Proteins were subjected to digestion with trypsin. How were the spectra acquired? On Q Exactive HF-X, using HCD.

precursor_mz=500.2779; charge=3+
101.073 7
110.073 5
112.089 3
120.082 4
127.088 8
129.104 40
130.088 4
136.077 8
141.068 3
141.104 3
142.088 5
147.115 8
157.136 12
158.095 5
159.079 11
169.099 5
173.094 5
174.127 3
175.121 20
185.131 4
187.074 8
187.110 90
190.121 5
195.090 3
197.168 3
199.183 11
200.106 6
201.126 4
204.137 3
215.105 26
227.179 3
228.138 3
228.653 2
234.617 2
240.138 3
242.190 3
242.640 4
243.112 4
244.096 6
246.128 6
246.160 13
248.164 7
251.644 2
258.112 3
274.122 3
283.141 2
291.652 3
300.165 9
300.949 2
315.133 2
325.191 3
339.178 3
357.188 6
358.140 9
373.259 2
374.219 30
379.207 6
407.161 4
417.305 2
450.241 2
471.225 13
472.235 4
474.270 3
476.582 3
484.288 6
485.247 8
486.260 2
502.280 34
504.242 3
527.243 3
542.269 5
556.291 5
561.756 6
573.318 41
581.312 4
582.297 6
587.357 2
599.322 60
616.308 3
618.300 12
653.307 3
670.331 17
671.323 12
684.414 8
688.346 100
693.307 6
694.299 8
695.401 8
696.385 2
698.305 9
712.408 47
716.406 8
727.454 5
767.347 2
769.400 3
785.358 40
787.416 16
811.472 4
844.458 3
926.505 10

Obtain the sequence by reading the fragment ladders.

The neutral mass calculated from the precursor m/z 500.2779 and charge 3+ is 1497.812 Da.

The y series goes from the C-terminus, and its starting value is water plus a proton (19.018):
y1 175.121: +156.103 = R
y2 246.160: +71.039 = A
y3 374.219: +128.059 = Q
y4 502.280: +128.061 = Q
y5 573.318: +71.038 = A
y6 688.346: +115.028 = D
y7 787.416: +99.070 = V
Subtract the last y ion from the whole peptide (MH+): 711.40 = a gap, left open

Reading the b ions from the N-terminus, with a proton (1.007) as the start:
b2 242.190: +241.183 = a gap that fits K + L/I (order open)
b ion 599.322: +357.132 = a gap, left open
b ion 712.408: +113.086 = L/I
b ion 811.472: +99.064 = V
b ion 926.505: +115.033 = D

Result: <gap 241.183><gap 357.132>LVDAQQAR, incomplete where a mass is shown. Read L as L or I.

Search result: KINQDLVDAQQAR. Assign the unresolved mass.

The gap of 241.183 is KI, calculated 241.179.
The gap of 357.132 is NQD, calculated 357.128.
Peptide mass: 1497.790 Da (calculated).

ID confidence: 99%
Annotated peaks:
| m/z | ion |
|---|---|
| 101.073 | imm Q |
| 112.089 | imm R-NH3 |
| 158.095 | y1-NH3 |
| 159.079 | int DA-CO |
| 175.121 | y1 |
| 187.074 | int DA |
| 187.110 | int VD-CO |
| 200.106 | int AQ |
| 215.105 | int VD |
| 228.138 | int IN |
| 242.190 | b2 |
| 243.112 | int NQ |
| 244.096 | int QD |
| 246.160 | y2 |
| 251.644 | y4^2 |
| 291.652 | b5-NH3^2 |
| 300.165 | b5^2 |
| 315.133 | int DAQ |
| 358.140 | int NQD |
| 374.219 | y3 |
| 471.225 | int INQD |
| 502.280 | y4 |
| 556.291 | y5-NH3 |
| 573.318 | y5 |
| 581.312 | b5-H2O |
| 582.297 | b5-NH3 |
| 599.322 | b5 |
| 670.331 | y6-H2O |
| 671.323 | y6-NH3 |
| 684.414 | a6 |
| 688.346 | y6 |
| 712.408 | b6 |
| 769.400 | y7-H2O |
| 787.416 | y7 |
| 811.472 | b7 |
| 926.505 | b8 |